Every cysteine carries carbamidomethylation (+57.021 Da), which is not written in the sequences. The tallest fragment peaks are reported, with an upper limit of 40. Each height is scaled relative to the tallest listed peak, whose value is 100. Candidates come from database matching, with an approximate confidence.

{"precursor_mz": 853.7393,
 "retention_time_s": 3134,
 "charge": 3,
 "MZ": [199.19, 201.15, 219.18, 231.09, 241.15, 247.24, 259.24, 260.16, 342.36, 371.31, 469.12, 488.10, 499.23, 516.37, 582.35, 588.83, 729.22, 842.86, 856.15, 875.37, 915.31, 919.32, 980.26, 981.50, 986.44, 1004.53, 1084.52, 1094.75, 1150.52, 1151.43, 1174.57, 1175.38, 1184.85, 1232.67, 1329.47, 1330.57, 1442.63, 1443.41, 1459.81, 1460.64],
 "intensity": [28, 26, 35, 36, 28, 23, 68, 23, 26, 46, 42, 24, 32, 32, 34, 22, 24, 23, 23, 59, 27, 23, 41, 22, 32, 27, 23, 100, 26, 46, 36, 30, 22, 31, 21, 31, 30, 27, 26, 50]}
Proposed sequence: EEIDLLN[Deamidated]RDLDDIEDENEQLK - moderate, 75%; or EEIDLLNRDLDDIEDENEQLK at M+1 - very low, 5%; or anything else - very low, 20%
Measured neutral mass: 2558.196 Da
Peak identities for the first candidate: 1094.75 [y18++] | 259.24 [b2 or y4++] | 875.37 [y7] | 1460.64 [y12] | 1151.43 [y19++] | 469.12 [b4-H2O] | 980.26 [y16++] | 231.09 [a2] | 582.35 [b5-H2O] | 1232.67 [y10] | 1442.63 [b12] | 241.15 [b2-H2O] | 1004.53 [y8] | 915.31 [y15-H2O++ or y15-NH3++] | 1150.52 [b19++] | 842.86 [b14++]

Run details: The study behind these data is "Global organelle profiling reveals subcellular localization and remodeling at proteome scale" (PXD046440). The study's record names Homo sapiens and Human coronavirus OC43. Conditions of this sample: strain: HEK293; material: cells. Proteins were cut into peptides with trypsin. MS2 spectra: HCD, acquired on Orbitrap Fusion Lumos. Low-resolution MS/MS; allow 0.5 m/z on fragment masses.